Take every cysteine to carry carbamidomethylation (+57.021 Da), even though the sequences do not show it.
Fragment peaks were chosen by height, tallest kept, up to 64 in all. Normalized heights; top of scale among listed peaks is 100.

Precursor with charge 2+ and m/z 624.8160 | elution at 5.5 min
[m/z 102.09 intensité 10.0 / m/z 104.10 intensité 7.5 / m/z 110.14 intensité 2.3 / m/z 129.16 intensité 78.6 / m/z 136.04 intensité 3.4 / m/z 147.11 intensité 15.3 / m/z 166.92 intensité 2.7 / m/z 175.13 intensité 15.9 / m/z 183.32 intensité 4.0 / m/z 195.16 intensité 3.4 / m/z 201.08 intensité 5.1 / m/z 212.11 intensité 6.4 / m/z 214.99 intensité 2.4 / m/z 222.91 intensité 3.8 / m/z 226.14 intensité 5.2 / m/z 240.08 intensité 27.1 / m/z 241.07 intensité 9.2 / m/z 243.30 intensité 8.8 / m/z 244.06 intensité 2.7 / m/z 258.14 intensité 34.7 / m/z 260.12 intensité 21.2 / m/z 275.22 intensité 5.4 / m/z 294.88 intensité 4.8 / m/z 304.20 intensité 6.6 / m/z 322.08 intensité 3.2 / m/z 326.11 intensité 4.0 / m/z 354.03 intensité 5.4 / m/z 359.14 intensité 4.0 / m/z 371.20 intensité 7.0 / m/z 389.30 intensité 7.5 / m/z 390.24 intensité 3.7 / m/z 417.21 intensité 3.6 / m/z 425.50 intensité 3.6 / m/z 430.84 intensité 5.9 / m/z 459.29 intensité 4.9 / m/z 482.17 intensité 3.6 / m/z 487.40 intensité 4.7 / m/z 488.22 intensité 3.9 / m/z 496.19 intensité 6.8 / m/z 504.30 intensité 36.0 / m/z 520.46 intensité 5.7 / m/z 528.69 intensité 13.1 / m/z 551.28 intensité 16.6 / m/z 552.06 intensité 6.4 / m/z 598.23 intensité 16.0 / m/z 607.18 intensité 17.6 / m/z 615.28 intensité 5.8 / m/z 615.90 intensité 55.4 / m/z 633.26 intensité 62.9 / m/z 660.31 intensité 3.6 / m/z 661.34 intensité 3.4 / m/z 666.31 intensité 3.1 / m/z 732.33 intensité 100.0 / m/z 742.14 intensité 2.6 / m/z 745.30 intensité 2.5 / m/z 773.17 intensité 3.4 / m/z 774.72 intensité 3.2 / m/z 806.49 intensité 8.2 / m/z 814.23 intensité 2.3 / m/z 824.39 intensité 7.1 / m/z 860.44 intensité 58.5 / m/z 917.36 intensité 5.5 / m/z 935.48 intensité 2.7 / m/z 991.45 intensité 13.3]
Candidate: EQMKVESLER
Estimated probability: 99%
Modified residues: none
Calculated mass: 1247.6180 Da
Error: -0.4 ppm
Share of listed intensity explained: 62%
Backbone bonds with an ion: 8 of 9
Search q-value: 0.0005
Neutral mass: 1247.617 Da
Peak assignments:
102.09 → a1
104.10 → immonium M
175.13 → y1
240.08 → b2-H2O
258.14 → b2
304.20 → y2
371.20 → b3-H2O
417.21 → y3
430.84 → y7++
496.19 → y8++
504.30 → y4
528.69 → b9-H2O++
551.28 → y9-H2O++
598.23 → b5-H2O
615.28 → y5-H2O
615.90 → parent-H2O++
633.26 → y5
732.33 → y6
745.30 → b6
860.44 → y7
991.45 → y8

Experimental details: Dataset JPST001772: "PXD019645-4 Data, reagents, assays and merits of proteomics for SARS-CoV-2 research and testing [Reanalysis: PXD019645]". Proteins were digested with trypsin. MS/MS acquired on Orbitrap Fusion Lumos. Fragment m/z values are accurate only to about 0.5.